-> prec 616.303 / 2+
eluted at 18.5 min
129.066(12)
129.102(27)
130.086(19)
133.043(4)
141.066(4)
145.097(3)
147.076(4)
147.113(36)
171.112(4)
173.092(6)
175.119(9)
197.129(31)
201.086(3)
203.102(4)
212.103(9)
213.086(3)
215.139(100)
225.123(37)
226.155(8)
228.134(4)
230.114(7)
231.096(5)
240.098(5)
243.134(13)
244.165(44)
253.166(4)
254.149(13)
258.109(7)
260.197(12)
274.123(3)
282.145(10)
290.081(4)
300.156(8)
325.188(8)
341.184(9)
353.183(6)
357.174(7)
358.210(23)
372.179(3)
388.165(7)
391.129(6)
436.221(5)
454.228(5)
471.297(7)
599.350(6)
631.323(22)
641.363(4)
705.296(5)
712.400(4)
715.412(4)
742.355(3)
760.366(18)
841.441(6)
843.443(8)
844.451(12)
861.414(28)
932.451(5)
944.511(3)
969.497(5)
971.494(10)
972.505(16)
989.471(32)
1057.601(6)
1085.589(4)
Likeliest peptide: ELGATEC(cam)INPK
Estimated confidence: 99%
Chemical formula: C51H86N14O19S
Calculated mass: 1230.5914 Da
Intensity explained: 73%
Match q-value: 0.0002
Interpreted peaks: 215.139 [a2] | 244.165 [y2] | 225.123 [b2-H2O] | 147.113 [y1] | 989.471 [y9] | 861.414 [y7] | 129.102 [y1-H2O] | 358.210 [y3] | 631.323 [y5] | 130.086 [y1-NH3] | 760.366 [y6] | 243.134 [b2] | 129.066 [int. GA] | 282.145 [b3-H2O] | 341.184 [y3-NH3] | 212.103 [int. NP] | 325.188 [int. INP] | 226.155 [y2-H2O] | 300.156 [b3] | 471.297 [y4] | 230.114 [int. GAT] | 388.165 [int. C(cam)IN] | 173.092 [int. AT] | 391.129 [int. TEC(cam)] | 353.183 [b4-H2O] | 932.451 [y8] | 231.096 [int. TE] | 454.228 [b5-H2O] | 203.102 [int. TE-CO] | 171.112 [int. LG] | 133.043 [Imm-C(cam)] | 228.134 [int. IN] | 290.081 [int. EC(cam)] | 213.086 [int. TE-H2O] | 145.097 [int. AT-CO] | 742.355 [y6-H2O] | 274.123 [int. C(cam)I]

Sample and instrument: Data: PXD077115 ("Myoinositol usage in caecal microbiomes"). The sample comes from Gallus gallus. Sample conditions: material: enrichment culture cell pellet from caecal digesta; treatment: 13C-labelled myo-inositol, 1 mM; dose: 1 mM; time: 8 hour incubation; medium: anaerobic minimal medium, 39 °C. Digested with trypsin. Run on Q Exactive HF, fragmented with HCD.